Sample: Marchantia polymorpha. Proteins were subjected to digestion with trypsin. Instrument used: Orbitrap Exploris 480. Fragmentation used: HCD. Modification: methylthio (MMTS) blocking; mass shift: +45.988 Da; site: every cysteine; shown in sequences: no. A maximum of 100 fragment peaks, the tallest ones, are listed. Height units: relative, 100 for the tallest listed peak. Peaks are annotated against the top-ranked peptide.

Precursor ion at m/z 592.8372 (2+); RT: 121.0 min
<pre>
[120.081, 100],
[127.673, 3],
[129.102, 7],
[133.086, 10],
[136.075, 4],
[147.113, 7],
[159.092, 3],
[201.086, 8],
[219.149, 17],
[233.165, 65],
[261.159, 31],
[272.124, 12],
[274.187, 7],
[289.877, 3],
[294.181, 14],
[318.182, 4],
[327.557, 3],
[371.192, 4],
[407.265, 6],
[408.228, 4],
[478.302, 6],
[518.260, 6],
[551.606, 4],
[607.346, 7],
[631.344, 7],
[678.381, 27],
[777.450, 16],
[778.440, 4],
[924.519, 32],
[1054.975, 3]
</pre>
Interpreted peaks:
m/z 120.081: imm F
m/z 129.102: y_1-H2O
m/z 147.113: y_1
m/z 201.086: AE internal
m/z 233.165: a_2
m/z 261.159: b_2
m/z 272.124: AEA internal
m/z 294.181: y_2
m/z 318.182: FVA internal
m/z 371.192: VAEA internal
m/z 407.265: y_3
m/z 408.228: b_3
m/z 478.302: y_4
m/z 607.346: y_5
m/z 678.381: y_6
m/z 777.450: y_7
m/z 924.519: y_8
Best candidate: FLFVAEAIFK
Certainty: moderate
Also possible: FLFVAEALFK, very low
Measured neutral mass: 1183.660 Da